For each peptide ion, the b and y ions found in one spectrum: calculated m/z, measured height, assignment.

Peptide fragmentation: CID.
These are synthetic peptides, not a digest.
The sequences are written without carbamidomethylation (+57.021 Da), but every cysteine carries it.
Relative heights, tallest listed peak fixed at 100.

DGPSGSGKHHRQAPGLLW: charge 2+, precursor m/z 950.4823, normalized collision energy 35
585.340 10% = y5
656.377 1% = y6
658.316 2% = b13^2
686.310 2% = b8
735.353 2% = b15^2
743.905 1% = y13^2
772.416 3% = y14^2
784.435 1% = y7
791.895 11% = b16^2
815.932 2% = y15^2
848.437 21% = b17^2
864.458 4% = y16^2
892.969 100% = y17^2
940.536 5% = y8
1077.595 11% = y9
1116.529 2% = b11
1214.654 13% = y10
1244.588 2% = b12
1315.625 13% = b13

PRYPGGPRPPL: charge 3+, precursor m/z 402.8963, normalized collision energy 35
132.102 2% = y1
229.155 7% = y2
254.161 10% = b2
257.642 3% = b4^2
286.153 19% = b5^2
290.184 51% = y5^2
314.664 55% = b6^2
318.695 25% = y6^2
326.207 18% = y3
347.206 2% = y7^2
363.190 3% = b7^2
395.732 3% = y8^2
417.224 8% = b3
441.241 100% = b8^2
477.264 7% = y9^2
482.309 7% = y4
489.767 48% = b9^2
538.293 8% = b10^2
555.314 9% = y10^2
571.299 13% = b5
579.361 37% = y5
628.320 18% = b6
636.383 12% = y6
693.404 7% = y7

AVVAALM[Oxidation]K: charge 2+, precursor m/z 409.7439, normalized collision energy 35
147.113 1% = y1
171.113 28% = b2
270.181 12% = b3
294.148 2% = y2
324.691 29% = y6^2
341.218 7% = b4
374.225 2% = y7^2
478.269 12% = y4
525.340 2% = b6
549.307 32% = y5
648.375 100% = y6
672.375 3% = b7

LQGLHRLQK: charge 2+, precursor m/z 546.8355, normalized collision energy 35
242.150 29% = b2
275.171 5% = y2
299.171 24% = b3
388.255 14% = y3
409.753 10% = b7^2
412.255 10% = b4
426.264 52% = y7^2
473.783 100% = b8^2
490.293 29% = y8^2
681.415 62% = y5
705.415 29% = b6
794.500 10% = y6
818.500 29% = b7
851.521 95% = y7
946.558 33% = b8

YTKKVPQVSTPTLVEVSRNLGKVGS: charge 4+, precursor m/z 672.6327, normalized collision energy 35
265.118 3% = b2
415.746 2% = y8^2
423.248 3% = b7^2
447.256 3% = y5
459.262 4% = y9^2
472.782 12% = b8^2
508.796 4% = y10^2
514.968 1% = b14^3
516.298 4% = b9^2
519.298 27% = y15^3
521.308 2% = b4
552.981 9% = y16^3
557.982 5% = b15^3
566.822 11% = b10^2
573.317 3% = y11^2
615.348 2% = b11^2
620.377 9% = b5
622.852 5% = y12^2
657.701 3% = y19^3
679.394 5% = y13^2
690.051 10% = y20^3
710.064 4% = b19^3
717.429 1% = b6
722.414 7% = b13^2
729.917 5% = y14^2
747.758 3% = b20^3
765.773 5% = y22^3
766.765 7% = b21^3
771.948 4% = b14^2
778.444 100% = y15^2
808.471 17% = y23^3
809.464 18% = b22^3
828.968 25% = y16^2
830.484 9% = y8
836.469 7% = b15^2
842.487 7% = b23^3
845.488 6% = b7
872.484 56% = y17^2
886.004 2% = b16^2
917.516 2% = y9
922.018 21% = y18^2
944.556 4% = b8
986.047 1% = y19^2
1016.585 2% = y10
1031.588 1% = b9
1034.573 6% = y20^2
1064.592 1% = b19^2
1121.134 1% = b20^2
1132.636 5% = b10
1145.627 2% = y11
1149.644 2% = b21^2

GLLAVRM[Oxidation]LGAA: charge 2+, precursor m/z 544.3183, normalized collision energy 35
161.092 1% = y2
218.114 5% = y3
284.197 7% = b3
331.198 1% = y4
355.234 5% = b4
379.223 2% = b7^2
402.723 3% = y8^2
435.765 2% = b8^2
454.302 7% = b5
459.266 17% = y9^2
464.276 9% = b9^2
478.233 11% = y5
499.794 100% = b10^2
515.807 5% = y10^2
610.404 3% = b6
634.334 18% = y6
733.403 13% = y7
757.439 4% = b7
804.440 12% = y8
870.523 24% = b8
917.524 2% = y9
927.544 13% = b9
998.582 1% = b10

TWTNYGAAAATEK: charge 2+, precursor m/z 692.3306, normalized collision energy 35
276.155 2% = y2
288.134 33% = b2
377.203 12% = y3
389.182 5% = b3
448.240 15% = y4
503.225 3% = b4
519.277 16% = y5
548.767 4% = y11^2
590.314 22% = y6
641.807 6% = y12^2
661.352 19% = y7
666.288 27% = b5
718.373 83% = y8
723.310 2% = b6
794.347 3% = b7
865.384 4% = b8
881.436 26% = y9
936.421 5% = b9
995.479 29% = y10
1007.458 5% = b10
1096.527 100% = y11
1108.506 2% = b11
1237.548 2% = b12

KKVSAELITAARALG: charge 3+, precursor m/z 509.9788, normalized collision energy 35
189.123 3% = y2
260.160 2% = y3
279.672 3% = y6^2
322.192 1% = b6^2
330.195 24% = y7^2
356.266 3% = b3
378.734 14% = b7^2
386.737 10% = y8^2
416.262 12% = y4
435.276 100% = b8^2
443.298 4% = b4
485.800 63% = b9^2
487.299 64% = y5
514.335 3% = b5
521.319 28% = b10^2
556.837 14% = b11^2
558.336 49% = y6
586.835 1% = y12^2
634.888 21% = b12^2
636.370 3% = y13^2
643.377 8% = b6
659.383 92% = y7
670.406 78% = b13^2
700.417 3% = y14^2
726.948 14% = b14^2
756.461 19% = b7
772.468 7% = y8
869.545 16% = b8
885.552 1% = y9
970.593 1% = b9